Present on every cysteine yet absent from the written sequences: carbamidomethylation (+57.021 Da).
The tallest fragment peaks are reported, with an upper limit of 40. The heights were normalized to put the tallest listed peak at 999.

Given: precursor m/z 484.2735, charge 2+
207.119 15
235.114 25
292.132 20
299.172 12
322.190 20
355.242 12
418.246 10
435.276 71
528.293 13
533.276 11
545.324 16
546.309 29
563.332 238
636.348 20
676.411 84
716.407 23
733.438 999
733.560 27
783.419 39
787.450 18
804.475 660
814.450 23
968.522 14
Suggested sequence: YAGLQLFR (prob. 0.99)
Mods: none
Intensity explained: 92%
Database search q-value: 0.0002
Measured neutral mass: 966.532 Da
Peptide ends: one end was not made by the enzyme
Stretches of unproven order: F7-R8
Fragment matches:
- y6, 733.438
- y7, 804.475
- y4, 563.332
- y5, 676.411
- y3, 435.276
- y4-NH3, 546.309
- y6-NH3, 716.407
- b3, 292.132
- y2, 322.190
- y7-NH3, 787.450
- y4-H2O, 545.324
- internal GLQ, 299.172
- b5, 533.276
- y3-NH3, 418.246

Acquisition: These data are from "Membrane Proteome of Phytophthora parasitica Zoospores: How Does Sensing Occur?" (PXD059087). Taxon: Phytophthora nicotianae. Sample details: material: zoospore flagella membrane fraction; time: zoospore stage; medium: V8 liquid medium, then 2% water agar for 7 days, zoospores released in water; extract: membrane-enriched (Mem-PER), SDS-PAGE gel band in-gel tryptic digest. The digesting enzyme was trypsin. Data were collected on timsTOF Pro.